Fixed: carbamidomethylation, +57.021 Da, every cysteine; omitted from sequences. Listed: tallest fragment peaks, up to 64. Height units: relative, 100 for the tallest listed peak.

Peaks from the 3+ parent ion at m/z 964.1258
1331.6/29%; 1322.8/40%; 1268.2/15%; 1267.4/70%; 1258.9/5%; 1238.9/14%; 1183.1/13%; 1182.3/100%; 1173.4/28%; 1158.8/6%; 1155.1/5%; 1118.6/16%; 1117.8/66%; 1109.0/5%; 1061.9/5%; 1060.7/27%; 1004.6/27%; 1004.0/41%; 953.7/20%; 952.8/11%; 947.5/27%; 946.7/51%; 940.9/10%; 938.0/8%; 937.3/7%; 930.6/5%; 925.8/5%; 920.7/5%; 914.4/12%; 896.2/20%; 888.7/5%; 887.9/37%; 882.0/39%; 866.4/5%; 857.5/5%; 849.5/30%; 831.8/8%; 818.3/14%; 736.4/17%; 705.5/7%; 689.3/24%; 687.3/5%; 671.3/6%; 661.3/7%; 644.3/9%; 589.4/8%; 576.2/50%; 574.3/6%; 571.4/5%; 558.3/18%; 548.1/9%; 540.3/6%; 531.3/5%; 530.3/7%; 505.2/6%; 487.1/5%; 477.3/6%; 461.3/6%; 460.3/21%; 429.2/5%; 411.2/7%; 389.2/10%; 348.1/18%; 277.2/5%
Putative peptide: TQQGIENLTDEEAAEIIATDRDSSQR (confidence 90%)
Molecular formula: C116H192N36O50
Precursor mass error: -1.1 ppm
Cleavages seen: 11 of 25
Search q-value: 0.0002
Neutral mass: 2889.356 Da
What each peak is:
* 477.3 = y4
* 896.2 = y16^2
* 953.7 = y17^2
* 1004.0 = y18^2
* 1060.7 = y19^2
* 1117.8 = y20^2
* 1182.3 = y21^2
* 1238.9 = y22^2
* 1267.4 = y23^2
* 1331.6 = y24^2
* 887.9 = y24^3
* 930.6 = y25^3
* 460.3 = y4-NH3
* 574.3 = y5-H2O
* 866.4 = b8-H2O
* 461.3 = y4-NH3 13C

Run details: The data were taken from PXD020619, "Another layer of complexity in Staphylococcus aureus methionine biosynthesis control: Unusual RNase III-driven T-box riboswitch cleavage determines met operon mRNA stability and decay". The sample analysed here came from Staphylococcus aureus subsp. aureus str. Newman. Digestion of the proteins employed trypsin. Ions fragmented via CID. Fragments were measured at unit resolution, so match them within 0.5 m/z.